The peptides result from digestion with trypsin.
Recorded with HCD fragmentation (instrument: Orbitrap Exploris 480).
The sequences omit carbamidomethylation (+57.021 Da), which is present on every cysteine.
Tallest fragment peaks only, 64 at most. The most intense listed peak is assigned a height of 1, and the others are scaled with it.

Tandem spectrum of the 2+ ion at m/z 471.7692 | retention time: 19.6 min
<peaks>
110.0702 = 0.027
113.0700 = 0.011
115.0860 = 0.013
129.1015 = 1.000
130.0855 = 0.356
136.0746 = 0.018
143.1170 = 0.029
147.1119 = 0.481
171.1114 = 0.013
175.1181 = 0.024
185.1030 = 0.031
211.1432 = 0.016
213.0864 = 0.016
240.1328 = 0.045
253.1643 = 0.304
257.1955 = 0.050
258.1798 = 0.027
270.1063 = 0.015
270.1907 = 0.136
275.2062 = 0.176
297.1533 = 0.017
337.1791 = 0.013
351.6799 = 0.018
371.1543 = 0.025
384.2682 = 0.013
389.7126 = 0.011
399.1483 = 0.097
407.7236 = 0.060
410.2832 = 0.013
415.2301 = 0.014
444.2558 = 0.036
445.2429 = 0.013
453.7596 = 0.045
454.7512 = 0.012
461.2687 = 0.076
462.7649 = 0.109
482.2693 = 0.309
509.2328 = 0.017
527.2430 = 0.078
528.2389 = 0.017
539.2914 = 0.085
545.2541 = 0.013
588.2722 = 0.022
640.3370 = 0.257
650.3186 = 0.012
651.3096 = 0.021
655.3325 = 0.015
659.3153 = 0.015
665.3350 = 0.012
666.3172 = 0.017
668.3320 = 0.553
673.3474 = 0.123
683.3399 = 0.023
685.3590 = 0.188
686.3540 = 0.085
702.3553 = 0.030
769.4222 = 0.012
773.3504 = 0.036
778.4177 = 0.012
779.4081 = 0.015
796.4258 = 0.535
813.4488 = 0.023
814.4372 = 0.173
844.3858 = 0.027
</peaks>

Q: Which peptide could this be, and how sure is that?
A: IRPDGEKK
Confidence: confident

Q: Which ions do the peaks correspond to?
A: 129.10: y1-H2O, 130.09: y1-NH3, 147.11: y1, 213.09: PD internal, 253.16: b2-NH3, 257.20: y2-H2O, 258.18: y2-NH3, 270.11: PDG internal, 270.19: b2, 275.21: y2, 337.18: y6++, 389.71: b7-H2O++, 399.15: PDGE internal, 415.23: y7++, 461.27: y4, 462.76: precursor-H2O++, 482.27: b4, 527.24: PDGEK internal, 539.29: b5, 640.34: a6, 650.32: b6-H2O, 651.31: b6-NH3, 655.33: y6-H2O, 668.33: b6, 673.35: y6, 778.42: b7-H2O, 796.43: b7

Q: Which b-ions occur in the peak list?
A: b2, b4, b5, b6 and b7.

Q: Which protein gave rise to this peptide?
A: Large ribosomal subunit protein uL23 (RPL23A, P62750), residues 128 to 135.

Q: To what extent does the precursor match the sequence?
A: Referenced to the computed m/z of 471.7720, the error is -5.9 ppm.

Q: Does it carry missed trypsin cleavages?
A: Missed after K7; count 1.